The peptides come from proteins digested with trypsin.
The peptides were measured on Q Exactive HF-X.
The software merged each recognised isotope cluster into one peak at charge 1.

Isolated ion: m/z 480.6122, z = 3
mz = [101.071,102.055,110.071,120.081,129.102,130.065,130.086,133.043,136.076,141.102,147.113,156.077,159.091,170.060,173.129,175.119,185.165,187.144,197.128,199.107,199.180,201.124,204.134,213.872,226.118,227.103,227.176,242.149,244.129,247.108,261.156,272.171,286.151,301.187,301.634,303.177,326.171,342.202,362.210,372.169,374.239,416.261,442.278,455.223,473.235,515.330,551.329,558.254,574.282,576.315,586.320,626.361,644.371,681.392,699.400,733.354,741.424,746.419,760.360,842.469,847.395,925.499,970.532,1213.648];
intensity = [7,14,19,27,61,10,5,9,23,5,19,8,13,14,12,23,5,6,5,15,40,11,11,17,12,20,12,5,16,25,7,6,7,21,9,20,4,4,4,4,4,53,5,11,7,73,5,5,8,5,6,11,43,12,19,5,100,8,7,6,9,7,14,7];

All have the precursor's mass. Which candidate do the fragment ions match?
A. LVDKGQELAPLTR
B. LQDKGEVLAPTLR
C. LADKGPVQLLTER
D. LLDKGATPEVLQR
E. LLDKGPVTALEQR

The answer is D. Tally of matched b and y ions: 1 for A, 2 for B, 2 for C, 13 for D and 6 for E.

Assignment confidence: very strong, 99%
Annotated peaks: 175.119 -> y1 +R, 303.177 -> y2 +Q, 416.261 -> y3 +L, 515.330 -> y4 +V, 644.371 -> y5 +E, 741.424 -> y6 +P, 842.469 -> y7 +T, 970.532 -> y9 +GA, 1213.648 -> y11 +DK, 227.176 -> b2 +LL, 342.202 -> b3 +D, 699.400 -> b7, 925.499 -> b9 +PE, 286.151 -> y2-NH3, 626.361 -> y5-H2O, 362.210 -> y6-H2O++, 681.392 -> b7-H2O, 199.180 -> a2, 199.107 -> internal-TP, 227.103 -> internal-PE, 242.149 -> internal-LQ, 244.129 -> internal-DK, 326.171 -> internal-PEV, 101.071 -> Imm-Q, 102.055 -> Imm-E